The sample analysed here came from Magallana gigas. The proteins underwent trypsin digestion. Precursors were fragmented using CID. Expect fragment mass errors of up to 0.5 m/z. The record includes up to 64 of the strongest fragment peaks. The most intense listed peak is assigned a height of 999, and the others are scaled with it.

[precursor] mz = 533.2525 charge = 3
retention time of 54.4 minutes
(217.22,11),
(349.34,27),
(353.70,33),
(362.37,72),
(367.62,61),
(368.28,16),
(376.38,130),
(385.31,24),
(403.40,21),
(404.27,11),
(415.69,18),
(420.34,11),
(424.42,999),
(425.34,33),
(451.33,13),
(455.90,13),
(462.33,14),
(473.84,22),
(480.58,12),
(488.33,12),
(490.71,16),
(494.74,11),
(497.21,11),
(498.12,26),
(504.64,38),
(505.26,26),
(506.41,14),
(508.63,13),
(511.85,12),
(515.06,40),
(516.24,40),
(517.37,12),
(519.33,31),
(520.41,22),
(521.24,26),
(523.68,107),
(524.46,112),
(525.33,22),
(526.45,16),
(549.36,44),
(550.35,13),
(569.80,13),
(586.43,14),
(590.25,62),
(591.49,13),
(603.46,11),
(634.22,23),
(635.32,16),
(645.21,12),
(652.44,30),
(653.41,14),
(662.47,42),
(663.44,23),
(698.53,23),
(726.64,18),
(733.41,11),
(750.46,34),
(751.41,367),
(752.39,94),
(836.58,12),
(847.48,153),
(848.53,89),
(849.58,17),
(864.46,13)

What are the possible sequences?
GVHDQDVPC(cam)AVC(cam)LK
P(correct): 99%

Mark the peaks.
376.38 [b7²⁺] | 424.42 [y7²⁺] | 473.84 [y8²⁺] | 652.44 [b6] | 653.41 [b6 13C] | 750.46 [y6] | 751.41 [b7] | 752.39 [b7 13C] | 847.48 [y7]

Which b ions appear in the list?
b6 and b7.